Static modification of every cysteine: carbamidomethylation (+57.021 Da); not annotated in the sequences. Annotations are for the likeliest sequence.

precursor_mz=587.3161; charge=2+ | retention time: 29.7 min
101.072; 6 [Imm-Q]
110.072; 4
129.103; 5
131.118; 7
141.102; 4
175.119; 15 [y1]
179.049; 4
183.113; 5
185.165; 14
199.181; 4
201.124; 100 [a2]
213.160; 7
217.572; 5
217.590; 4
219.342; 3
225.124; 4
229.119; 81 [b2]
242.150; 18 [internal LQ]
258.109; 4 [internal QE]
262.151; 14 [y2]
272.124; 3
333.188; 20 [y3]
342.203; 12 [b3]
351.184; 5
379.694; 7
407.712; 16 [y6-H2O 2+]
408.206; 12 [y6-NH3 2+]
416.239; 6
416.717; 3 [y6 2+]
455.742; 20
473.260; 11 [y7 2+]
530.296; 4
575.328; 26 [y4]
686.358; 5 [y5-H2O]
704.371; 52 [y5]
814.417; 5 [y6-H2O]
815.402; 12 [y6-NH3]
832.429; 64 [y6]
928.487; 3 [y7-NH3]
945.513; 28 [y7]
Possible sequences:
#1 DLLQEK[+114.0429]ASR [0.99]
Modified residues: a diglycine remnant of ubiquitin on K6
Molecular formula: C48H84N16O18
Calculated monoisotopic mass: 1172.6149 Da
Bonds covered: 7 of 8
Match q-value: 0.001
Observed mass: 1172.618 Da

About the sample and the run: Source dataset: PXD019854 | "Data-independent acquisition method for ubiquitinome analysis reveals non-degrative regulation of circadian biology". The sample was sourced from Homo sapiens. Conditions of this sample: strain: U2OS; material: cells; treatment: MG132 (proteasome inhibitor); dose: 10 µM; time: 4 h; medium: DMEM with 10% fetal bovine serum; extract: diGly (K-ε-GG) antibody enrichment; fraction: pool P1. The digest was prepared with trypsin. Fragmentation: HCD; instrument: Q Exactive.